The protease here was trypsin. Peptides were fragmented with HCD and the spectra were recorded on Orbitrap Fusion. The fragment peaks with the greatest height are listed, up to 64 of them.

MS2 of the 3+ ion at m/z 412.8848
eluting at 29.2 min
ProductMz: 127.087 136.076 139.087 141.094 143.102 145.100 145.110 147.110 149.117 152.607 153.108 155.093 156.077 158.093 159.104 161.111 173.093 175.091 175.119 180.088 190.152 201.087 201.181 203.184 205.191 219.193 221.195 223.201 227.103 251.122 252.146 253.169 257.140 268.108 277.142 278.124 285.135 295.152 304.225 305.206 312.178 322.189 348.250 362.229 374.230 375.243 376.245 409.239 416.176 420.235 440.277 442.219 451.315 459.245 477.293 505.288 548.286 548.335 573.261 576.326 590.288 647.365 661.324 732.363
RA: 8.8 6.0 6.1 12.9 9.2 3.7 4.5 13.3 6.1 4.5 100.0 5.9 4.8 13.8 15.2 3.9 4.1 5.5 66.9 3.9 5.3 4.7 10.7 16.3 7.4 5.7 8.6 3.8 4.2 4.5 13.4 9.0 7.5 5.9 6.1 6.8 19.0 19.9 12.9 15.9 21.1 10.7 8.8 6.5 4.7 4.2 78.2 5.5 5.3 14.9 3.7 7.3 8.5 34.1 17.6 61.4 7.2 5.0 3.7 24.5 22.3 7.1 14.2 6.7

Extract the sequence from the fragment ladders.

The precursor has m/z 412.8848 and charge 3+, which gives a neutral mass of 1235.633 Da.

Reading from the C-terminal end, the y series starts at water plus a proton (19.018):
y1 175.119: +156.101 = R
y2 312.178: +137.059 = H
y3 459.245: +147.067 = F
y4 590.288: +131.043 = M
y5 661.324: +71.036 = A
y6 732.363: +71.039 = A
From the final y ion to the full peptide (MH+): 504.28 = a gap, perhaps A + E, after taking off the terminal +304.21

The b ions, taken from the N-terminus, build up from a proton (1.007):
b1 376.245: +375.238 = A with the terminal +304.21
b2 505.288: +129.043 = E
b3 576.326: +71.038 = A
b4 647.365: +71.039 = A

For the matched peptide, (+304.21)-AEAAMFHR, the calculated mass is 1235.639 Da.

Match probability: 99%
Interpreted peaks: {"158.093": "y1-NH3", "173.093": "EA-CO internal", "175.119": "y1", "201.087": "EA internal", "257.140": "FH-CO internal", "285.135": "FH internal", "295.152": "y2-NH3", "312.178": "y2", "348.250": "a1", "376.245": "b1", "416.176": "MFH internal", "442.219": "y3-NH3", "459.245": "y3", "477.293": "a2", "505.288": "b2", "548.335": "a3", "573.261": "y4-NH3", "576.326": "b3", "590.288": "y4", "647.365": "b4", "661.324": "y5", "732.363": "y6"}